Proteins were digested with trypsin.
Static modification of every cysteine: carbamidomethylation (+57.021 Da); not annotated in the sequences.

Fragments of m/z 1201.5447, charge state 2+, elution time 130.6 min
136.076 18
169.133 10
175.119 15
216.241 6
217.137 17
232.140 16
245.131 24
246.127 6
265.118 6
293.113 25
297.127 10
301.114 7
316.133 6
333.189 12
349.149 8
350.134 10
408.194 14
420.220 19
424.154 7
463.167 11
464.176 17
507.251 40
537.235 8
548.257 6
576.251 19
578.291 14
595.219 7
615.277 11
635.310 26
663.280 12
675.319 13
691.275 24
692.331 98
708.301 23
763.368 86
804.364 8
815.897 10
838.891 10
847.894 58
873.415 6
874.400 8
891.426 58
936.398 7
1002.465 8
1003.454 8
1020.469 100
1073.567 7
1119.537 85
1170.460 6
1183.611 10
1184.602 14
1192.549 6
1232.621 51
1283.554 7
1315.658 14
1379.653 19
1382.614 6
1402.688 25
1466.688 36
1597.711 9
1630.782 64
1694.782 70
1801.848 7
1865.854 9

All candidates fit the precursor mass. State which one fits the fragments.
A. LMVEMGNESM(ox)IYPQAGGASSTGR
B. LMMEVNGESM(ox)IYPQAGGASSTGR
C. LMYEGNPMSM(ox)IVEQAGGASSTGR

Answer: C
Series b and y, matched ions: 11 for A, 11 for B and 26 for C.

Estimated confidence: very strong
Peak labels: 175.119 = y1 +R, 232.140 = y2 +G, 333.189 = y3 +T, 420.220 = y4 +S, 507.251 = y5 +S, 578.291 = y6 +A, 635.310 = y7 +G, 692.331 = y8 +G, 763.368 = y9 +A, 891.426 = y10 +Q, 1020.469 = y11 +E, 1119.537 = y12 +V, 1232.621 = y13 +I, 1379.653 = y14 +M(ox), 1466.688 = y15 +S, 1694.782 = y17 +PM, 847.894 = y17++, 1865.854 = y19 +GN, 245.131 = b2 +LM, 408.194 = b3 +Y, 537.235 = b4 +E, 708.301 = b6 +GN, 936.398 = b8 +PM, 1170.460 = b10 +SM(ox), 1283.554 = b11 +I, 1382.614 = b12 +V, 873.415 = y10-H2O, 874.400 = y10-NH3, 1002.465 = y11-H2O, 1315.658 = y14-CH4SO, 1402.688 = y15-CH4SO, 1630.782 = y17-CH4SO, 815.897 = y17-CH4SO++, 838.891 = y17-H2O++, 1801.848 = y19-CH4SO, 576.251 = b5-H2O, 691.275 = b6-NH3, 217.137 = a2, 265.118 = int. YE-CO, 293.113 = int. YE, 301.114 = int. EGN, 316.133 = int. PMS, 350.134 = int. YEG, 424.154 = int. MYE, 463.167 = int. PMSM(ox), 464.176 = int. YEGN, 675.319 = int. PMSM(ox)IV, 136.076 = immonium Y